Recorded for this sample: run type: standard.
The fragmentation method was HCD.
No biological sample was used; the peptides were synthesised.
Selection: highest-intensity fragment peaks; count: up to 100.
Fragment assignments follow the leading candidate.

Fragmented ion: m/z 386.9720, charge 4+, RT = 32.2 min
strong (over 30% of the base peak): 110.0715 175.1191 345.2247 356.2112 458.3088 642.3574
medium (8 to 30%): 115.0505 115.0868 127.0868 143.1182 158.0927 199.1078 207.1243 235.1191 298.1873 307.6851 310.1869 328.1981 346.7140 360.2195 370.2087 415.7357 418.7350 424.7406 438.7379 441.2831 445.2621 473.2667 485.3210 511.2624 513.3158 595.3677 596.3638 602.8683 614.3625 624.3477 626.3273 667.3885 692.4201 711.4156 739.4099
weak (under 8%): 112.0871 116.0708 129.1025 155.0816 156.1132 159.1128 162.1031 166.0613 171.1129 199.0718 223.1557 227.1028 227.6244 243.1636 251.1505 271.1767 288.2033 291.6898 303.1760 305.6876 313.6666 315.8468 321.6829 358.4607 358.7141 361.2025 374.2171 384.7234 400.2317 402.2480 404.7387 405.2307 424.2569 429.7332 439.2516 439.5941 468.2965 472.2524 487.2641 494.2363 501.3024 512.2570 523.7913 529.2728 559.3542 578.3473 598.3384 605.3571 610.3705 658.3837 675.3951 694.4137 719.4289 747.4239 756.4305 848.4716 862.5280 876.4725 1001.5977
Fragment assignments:
y1+	175.1191
y2+	288.2033
y3+	345.2247
y4+	458.3088
y5+	595.3677
y5++	298.1873
y6+	692.4201
y6++	346.7140
y8+	862.5280
y10++	559.3542
y11++	602.8683
y11+++	402.2480
y12++	667.3885
y12+++	445.2621
y13++++	358.4607
b2+	115.0505
y1-NH3+	158.0927
y2-NH3+	271.1767
y3-NH3+	328.1981
y4-NH3+	441.2831
y5-NH3+	578.3473
y6-NH3+	675.3951
y9-NH3+	1001.5977
y9-NH3++	501.3024
y12-H2O++	658.3837
GP-CO internal	127.0868
GL-CO internal	143.1182
GP internal	155.0816
GL internal	171.1129
PE-CO internal	199.1078
PH-CO internal	207.1243
HL-CO internal	223.1557
PE internal	227.1028
PH internal	235.1191
HL internal	251.1505
SVRG internal	400.2317
ESVR internal	472.2524
PESVRG internal	626.3273
imm(H)	110.0715
imm(R-NH3)	112.0871
y13++++ 13C	358.7141
Rank 1: GGPESVRGLPHLGLR
How sure: almost certain, 99%
Mods: none; Elemental formula: C67H113N23O19; Theoretical neutral mass: 1543.8583 Da; Mass error: +0.4 ppm; Matched intensity: 56%; Bond coverage: 11 of 14; Order not fixed by the main ion series: V6-R7, G8-L9